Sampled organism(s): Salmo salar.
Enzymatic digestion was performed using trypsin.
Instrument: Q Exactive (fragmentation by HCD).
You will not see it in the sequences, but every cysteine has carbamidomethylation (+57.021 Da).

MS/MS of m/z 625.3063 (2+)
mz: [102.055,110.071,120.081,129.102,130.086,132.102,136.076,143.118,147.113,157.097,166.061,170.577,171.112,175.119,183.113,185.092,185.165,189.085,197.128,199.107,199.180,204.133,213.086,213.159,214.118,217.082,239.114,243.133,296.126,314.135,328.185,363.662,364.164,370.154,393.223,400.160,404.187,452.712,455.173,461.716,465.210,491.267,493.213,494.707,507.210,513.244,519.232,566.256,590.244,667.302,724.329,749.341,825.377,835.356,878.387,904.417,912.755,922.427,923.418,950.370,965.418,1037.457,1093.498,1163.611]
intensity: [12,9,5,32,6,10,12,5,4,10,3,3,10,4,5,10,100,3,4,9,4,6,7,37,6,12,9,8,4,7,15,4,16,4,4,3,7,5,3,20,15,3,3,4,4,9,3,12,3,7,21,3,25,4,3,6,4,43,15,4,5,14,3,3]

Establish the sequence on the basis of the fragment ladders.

Precursor m/z 625.3063, charge 2+, neutral mass 1248.598 Da.

For the y series, read from the C-terminus and start from water plus a proton (19.018):
y1 147.113: +128.095 = K
y2 204.133: +57.020 = G
y3 364.164: +160.031 = C(+57.02)
y4 465.210: +101.046 = T
y5 566.256: +101.046 = T
y6 667.302: +101.046 = T
y7 724.329: +57.027 = G
y8 825.377: +101.048 = T
y9 922.427: +97.050 = P
y10 1037.457: +115.030 = D
Remainder from the last y ion to MH+: 212.15 = tentatively L/I + V, order unknown

Take a proton (1.007) as the start and read the b series from the N-terminus:
b2 213.159: +212.152 = tentatively L/I + V, order unknown
b3 328.185: +115.026 = D

Result: [gap 212.152]DPTGTTTCGK, incomplete where a mass is shown.

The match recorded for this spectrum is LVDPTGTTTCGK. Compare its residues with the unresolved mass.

212.152: LV, 212.152 by calculation
The peptide's calculated mass is 1248.602 Da.

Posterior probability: 99%
Peak labels: 185.17 (a2+) | 922.43 (y9+) | 213.16 (b2+) | 129.10 (y1-H2O+) | 825.38 (y8+) | 724.33 (y7+) | 461.72 (y9++) | 364.16 (y3+) | 328.19 (b3+) | 465.21 (y4+) | 1037.46 (y10+) | 566.26 (y5+) | 185.09 (internal DP-CO) | 171.11 (internal PT-CO) | 199.11 (internal PT) | 404.19 (y8-H2O++) | 213.09 (internal DP) | 667.30 (y6+) | 314.14 (internal DPT) | 204.13 (y2+) | 904.42 (y9-H2O+) | 130.09 (y1-NH3+) | 452.71 (y9-H2O++) | 147.11 (y1+) | 296.13 (internal DPT-H2O) | 519.23 (y10++)